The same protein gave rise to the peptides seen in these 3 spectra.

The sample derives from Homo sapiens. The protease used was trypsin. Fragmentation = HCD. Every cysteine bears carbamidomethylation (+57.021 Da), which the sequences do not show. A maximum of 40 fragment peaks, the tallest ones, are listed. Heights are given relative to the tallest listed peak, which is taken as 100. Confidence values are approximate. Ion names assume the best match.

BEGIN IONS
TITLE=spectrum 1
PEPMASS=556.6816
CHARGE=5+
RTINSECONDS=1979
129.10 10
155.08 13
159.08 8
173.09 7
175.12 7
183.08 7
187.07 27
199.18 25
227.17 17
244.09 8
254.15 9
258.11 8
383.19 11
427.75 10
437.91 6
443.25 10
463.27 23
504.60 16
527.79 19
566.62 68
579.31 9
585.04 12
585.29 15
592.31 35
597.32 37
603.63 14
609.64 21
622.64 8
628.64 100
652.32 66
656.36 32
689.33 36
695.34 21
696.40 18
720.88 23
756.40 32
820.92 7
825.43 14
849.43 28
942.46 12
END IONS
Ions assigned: internal PG = 155.08, internal GE-CO = 159.08, y1+ = 175.12, internal GE = 187.07, a2+ = 199.18, b2+ = 227.17, internal GEG = 244.09, internal PGV = 254.15, internal EAG = 258.11, internal PGVE = 383.19, y8++ = 427.75, y12+++ = 437.91, b4+ = 443.25, y9++ = 463.27, y14+++ = 504.60, y10++ = 527.79, y16+++ = 566.62, b6-H2O+ = 579.31, y11++ = 592.31, b6+ = 597.32, y17+++ = 609.64, y18+++ = 628.64, y19+++ = 652.32, y12++ = 656.36, y20+++ = 695.34, b7+ = 696.40, y13++ = 720.88, y14++ = 756.40, y15++ = 820.92, b8+ = 825.43, y16++ = 849.43, y18++ = 942.46
Possible peptides: {"LLESPGVEAGEGEAEKEEAGAQGRPLR": "99%"}

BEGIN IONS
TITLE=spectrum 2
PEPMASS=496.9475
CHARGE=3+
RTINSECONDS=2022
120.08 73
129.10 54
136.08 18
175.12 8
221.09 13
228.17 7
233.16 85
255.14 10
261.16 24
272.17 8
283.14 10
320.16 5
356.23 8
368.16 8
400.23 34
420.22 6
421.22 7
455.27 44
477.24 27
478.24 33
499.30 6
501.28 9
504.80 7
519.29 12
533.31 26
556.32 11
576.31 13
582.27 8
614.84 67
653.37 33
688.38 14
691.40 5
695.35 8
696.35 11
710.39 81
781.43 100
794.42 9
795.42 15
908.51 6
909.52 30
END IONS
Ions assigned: immonium F = 120.08, immonium Y = 136.08, y1+ = 175.12, internal YG = 221.09, internal VK = 228.17, a2+ = 233.16, y2-NH3+ = 255.14, b2+ = 261.16, y2+ = 272.17, internal YGV = 320.16, internal GVKA = 356.23, internal FYG = 368.16, y4+ = 400.23, y10++ = 455.27, y5+ = 499.30, y11++ = 504.80, y12++ = 533.31, y6+ = 556.32, y13++ = 614.84, y7+ = 653.37, y14++ = 688.38, y8+ = 710.39, y9+ = 781.43, y10+ = 909.52
Possible peptides: {"LFYGVKAGPGVGAPR": "99%"}

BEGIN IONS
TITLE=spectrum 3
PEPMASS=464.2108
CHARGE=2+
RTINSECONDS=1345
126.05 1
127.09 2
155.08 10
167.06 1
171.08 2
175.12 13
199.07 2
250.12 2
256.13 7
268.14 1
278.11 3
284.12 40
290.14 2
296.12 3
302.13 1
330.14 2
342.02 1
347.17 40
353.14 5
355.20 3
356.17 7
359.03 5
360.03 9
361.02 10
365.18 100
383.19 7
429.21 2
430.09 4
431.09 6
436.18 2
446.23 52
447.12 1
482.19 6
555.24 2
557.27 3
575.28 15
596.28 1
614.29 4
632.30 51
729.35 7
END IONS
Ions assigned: internal PG-CO = 127.09, internal PG = 155.08, a2+ = 171.08, y1+ = 175.12, b2+ = 199.07, b3-H2O+ = 278.11, internal PGE = 284.12, y2+ = 290.14, b3+ = 296.12, y3-NH3+ = 330.14, y3+ = 347.17, b4+ = 353.14, y7-H2O++ = 356.17, y7++ = 365.18, internal PGEV = 383.19, y4-NH3+ = 429.21, y4+ = 446.23, b5+ = 482.19, internal PGEVGD = 555.24, y5-H2O+ = 557.27, y5+ = 575.28, y6-H2O+ = 614.29, y6+ = 632.30, y7+ = 729.35
Possible peptides: {"[-17.0265]-QSPGEVGDR": "99%"}

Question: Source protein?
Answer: Phostensin (PPP1R18, Q6NYC8).

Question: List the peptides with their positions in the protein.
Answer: QSPGEVGDR (174-182), LLESPGVEAGEGEAEKEEAGAQGRPLR (365-391), LFYGVKAGPGVGAPR (452-466).

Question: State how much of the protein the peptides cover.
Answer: 51 of its 613 residues (8%).